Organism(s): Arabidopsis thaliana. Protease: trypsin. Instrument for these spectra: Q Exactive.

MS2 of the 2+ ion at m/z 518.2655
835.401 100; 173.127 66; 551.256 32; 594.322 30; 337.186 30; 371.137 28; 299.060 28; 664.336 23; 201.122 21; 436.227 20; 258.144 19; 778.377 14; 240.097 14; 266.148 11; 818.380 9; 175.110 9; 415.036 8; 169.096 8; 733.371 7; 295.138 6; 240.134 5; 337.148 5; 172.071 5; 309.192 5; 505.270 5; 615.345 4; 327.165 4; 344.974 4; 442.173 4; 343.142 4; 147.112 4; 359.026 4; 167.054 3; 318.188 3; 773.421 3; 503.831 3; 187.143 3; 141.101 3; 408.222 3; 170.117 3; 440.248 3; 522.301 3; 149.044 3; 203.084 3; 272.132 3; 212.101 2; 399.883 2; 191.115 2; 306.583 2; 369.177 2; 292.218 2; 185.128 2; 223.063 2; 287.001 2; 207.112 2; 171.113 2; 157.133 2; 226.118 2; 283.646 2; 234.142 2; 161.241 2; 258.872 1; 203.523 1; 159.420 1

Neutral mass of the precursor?
With 1.00728 as the proton mass, (m/z − 1.00728) × 2 = 1034.516 Da.

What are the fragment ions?
436.23 -> y3, 551.26 -> y4, 664.34 -> y5, 778.38 -> y6, 835.40 -> y7, 201.12 -> b2, 258.14 -> b3, 272.13 -> y2-NH3, 818.38 -> y7-NH3, 240.13 -> b3-H2O, 173.13 -> a2, 171.11 -> internal LG, 172.07 -> internal GN

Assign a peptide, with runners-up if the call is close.
SLGNIDFNR, 99%

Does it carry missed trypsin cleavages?
Missed sites: 0.

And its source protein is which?
Polygalacturonase inhibitor 1 (PGIP1, Q9M5J9), residues 211 to 219 (shared; other genes: 4).

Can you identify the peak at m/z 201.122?
The peak at m/z 201.122 is b2: the first 2 residues (SL), charge 1+.